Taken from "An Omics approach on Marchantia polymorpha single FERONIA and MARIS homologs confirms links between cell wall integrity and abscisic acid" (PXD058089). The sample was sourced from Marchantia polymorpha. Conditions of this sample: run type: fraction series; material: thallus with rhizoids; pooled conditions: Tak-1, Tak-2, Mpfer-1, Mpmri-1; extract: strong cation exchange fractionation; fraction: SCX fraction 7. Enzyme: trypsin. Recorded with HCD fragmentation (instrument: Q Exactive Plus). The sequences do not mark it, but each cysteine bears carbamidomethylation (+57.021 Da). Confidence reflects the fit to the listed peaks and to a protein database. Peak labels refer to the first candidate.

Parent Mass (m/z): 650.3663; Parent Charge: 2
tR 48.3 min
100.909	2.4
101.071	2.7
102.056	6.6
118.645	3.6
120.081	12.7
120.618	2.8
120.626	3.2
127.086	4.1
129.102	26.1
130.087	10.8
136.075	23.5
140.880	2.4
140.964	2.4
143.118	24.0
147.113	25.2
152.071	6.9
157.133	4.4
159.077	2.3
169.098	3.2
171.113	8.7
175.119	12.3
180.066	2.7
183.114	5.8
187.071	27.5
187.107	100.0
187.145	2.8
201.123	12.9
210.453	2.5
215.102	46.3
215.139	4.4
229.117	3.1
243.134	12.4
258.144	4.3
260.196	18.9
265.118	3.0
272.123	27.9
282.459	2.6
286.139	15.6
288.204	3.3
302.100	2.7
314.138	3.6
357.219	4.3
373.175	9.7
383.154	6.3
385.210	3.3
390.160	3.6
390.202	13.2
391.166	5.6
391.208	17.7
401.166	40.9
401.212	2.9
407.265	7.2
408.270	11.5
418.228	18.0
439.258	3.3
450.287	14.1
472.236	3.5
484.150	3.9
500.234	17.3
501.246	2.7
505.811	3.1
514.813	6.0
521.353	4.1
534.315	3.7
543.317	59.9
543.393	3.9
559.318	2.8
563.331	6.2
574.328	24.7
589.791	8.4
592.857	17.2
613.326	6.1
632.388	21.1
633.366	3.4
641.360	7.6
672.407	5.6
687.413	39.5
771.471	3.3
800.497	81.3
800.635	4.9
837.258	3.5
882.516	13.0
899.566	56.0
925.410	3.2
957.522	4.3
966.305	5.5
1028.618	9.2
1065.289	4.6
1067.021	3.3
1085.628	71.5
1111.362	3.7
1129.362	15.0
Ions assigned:
  187.107 a2
  800.497 y7
  1085.628 y10
  543.317 y10^2+
  899.566 y8
  215.102 b2
  401.166 b4
  687.413 y6
  272.123 b3
  187.071 int. GE
  129.102 y1-H2O
  147.113 y1
  574.328 y5
  418.228 y4
  500.234 b5
  592.857 y11^2+
  286.139 int. VGE
  450.287 y8^2+
  201.123 int. EV-CO
  130.087 y1-NH3
  641.360 prec-H2O^2+
  102.056 E immonium
  383.154 b4-H2O
  514.813 y9^2+
  534.315 y10-H2O^2+
  472.236 a5
  385.210 int. VGEV
  229.117 int. EV
  159.077 int. GE-CO
Proposed peptide: DVGEVIIRPSSK - 0.99
Elemental formula: C56H98N16O19; Theoretical neutral mass: 1298.7194 Da; Precursor mass error: -1.1 ppm; Explained intensity: 65%; Backbone bonds with an ion: 9 of 11; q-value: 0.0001; Precursor neutral mass: 1298.718 Da; Order not shown by the fragments: P9-S11